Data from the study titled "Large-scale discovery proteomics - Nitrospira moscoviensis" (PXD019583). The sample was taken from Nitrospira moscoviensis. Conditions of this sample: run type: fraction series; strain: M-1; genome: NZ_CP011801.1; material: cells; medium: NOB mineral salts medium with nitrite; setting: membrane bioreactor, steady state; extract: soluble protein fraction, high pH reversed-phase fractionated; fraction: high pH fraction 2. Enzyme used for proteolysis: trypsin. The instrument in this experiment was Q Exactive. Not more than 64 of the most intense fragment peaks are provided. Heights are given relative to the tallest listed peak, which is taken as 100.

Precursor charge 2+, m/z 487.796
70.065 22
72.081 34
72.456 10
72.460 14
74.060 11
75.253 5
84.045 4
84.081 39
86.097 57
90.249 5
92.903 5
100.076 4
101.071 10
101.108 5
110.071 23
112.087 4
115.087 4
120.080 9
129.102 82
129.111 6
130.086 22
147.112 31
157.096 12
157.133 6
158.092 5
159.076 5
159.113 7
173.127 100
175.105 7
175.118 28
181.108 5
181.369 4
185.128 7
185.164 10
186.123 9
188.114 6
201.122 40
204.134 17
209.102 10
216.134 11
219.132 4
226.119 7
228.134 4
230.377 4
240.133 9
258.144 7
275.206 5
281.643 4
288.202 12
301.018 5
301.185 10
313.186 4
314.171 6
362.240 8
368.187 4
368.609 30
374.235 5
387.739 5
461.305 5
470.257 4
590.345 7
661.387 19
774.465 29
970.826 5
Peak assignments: 147.11 y1 +K | 275.21 y2 +K | 362.24 y3 +S | 461.31 y4 +V | 590.35 y5 +E | 661.39 y6 +A | 774.47 y7 +I | 387.74 y7 2+ | 201.12 b2 +TV | 129.10 y1-H2O | 130.09 y1-NH3 | 74.06 a1 | 173.13 a2 | 157.13 internal IA-CO | 185.13 internal IA | 216.13 internal SK | 314.17 internal IAE | 72.08 imm. V | 84.05 imm. E-H2O | 84.08 imm. K-NH3 | 86.10 imm. L/I | 101.11 imm. K
ID: TVIAEVSKK (confidence 99%)
Mods: none
Molecular formula: C43H79N11O14
Bonds covered: 7 of 8
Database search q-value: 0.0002
Protein's organism: Nitrospira moscoviensis
Measured neutral mass: 973.577 Da
Order taken from the database: T1-V2